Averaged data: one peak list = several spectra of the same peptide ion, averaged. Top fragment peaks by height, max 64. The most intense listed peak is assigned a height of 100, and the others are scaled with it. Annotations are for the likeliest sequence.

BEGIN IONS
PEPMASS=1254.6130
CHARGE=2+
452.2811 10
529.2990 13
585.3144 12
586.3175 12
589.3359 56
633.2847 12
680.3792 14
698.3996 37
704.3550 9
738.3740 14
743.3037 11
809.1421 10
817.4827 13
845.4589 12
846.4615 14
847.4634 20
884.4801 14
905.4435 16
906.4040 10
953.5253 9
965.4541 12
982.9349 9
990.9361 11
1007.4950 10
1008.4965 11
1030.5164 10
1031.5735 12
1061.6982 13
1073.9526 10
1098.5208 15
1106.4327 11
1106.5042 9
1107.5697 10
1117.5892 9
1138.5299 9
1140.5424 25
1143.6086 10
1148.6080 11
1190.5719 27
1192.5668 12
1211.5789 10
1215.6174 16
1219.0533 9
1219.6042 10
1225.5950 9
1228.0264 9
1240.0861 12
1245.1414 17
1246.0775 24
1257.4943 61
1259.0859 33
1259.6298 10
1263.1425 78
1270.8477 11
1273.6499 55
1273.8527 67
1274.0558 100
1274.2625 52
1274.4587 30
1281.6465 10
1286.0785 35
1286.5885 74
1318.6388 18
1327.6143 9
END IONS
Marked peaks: b6 at 585.3144; y5 at 589.3359; b7-18 at 680.3792; b7 at 698.3996; y6 at 704.3550; b8 at 845.4589; b9-18 at 884.4801; y19^2 at 990.9361; b11 at 1030.5164; y22^2 at 1140.5424; b12 at 1190.5719; prec-17^2 at 1246.0775; b13 at 1318.6388
Plausible peptides: {"LDSLVGLFGAGC(+57.02)QPSSTNDPFGLR": 0.90}
Elemental formula: C109H170N30O36S
Theoretical neutral mass: 2507.2115 Da
Intensity explained: 20%
Cleavages seen: 10 of 23

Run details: Organism of origin: Zea mays. The data were collected using CID fragmentation.